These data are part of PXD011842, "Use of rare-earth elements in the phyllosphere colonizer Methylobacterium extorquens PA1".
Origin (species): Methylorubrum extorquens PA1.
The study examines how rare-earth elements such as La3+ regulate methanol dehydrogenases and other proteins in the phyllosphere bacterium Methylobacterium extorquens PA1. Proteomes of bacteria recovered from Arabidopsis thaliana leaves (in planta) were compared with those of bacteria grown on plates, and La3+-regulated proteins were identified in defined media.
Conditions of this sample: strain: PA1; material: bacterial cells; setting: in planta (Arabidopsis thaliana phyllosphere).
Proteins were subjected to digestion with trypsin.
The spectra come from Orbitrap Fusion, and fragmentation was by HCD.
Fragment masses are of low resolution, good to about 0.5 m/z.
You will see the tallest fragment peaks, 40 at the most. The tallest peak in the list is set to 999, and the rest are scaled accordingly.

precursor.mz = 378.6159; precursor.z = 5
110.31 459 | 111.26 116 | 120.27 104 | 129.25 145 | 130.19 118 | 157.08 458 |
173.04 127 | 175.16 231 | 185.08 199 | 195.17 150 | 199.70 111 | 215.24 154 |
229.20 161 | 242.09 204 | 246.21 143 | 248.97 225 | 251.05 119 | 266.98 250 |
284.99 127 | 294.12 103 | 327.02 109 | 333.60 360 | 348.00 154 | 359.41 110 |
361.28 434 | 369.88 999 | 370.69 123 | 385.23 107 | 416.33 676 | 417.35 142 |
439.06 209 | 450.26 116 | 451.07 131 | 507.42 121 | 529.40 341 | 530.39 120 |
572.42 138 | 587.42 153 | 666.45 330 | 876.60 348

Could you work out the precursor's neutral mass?
1888.043 Da, where the mass equals 5 times (m/z − 1.00728).

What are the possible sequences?
IALEHGPSAHPLHLGLAR
Conf.: confident
Other contenders: -

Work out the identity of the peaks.
y1 175.16, y2 246.21, y3 359.41, y4 416.33, y5 529.40, y6 666.45, y8 876.60, b2 185.08, y2-NH3 229.20, y1-H2O or a2 157.08, b9^2+ or y8^2+ 439.06, b10^2+ or y9^2+ 507.42, immonium H 110.31, y4 M+1 417.35, y5 M+1 530.39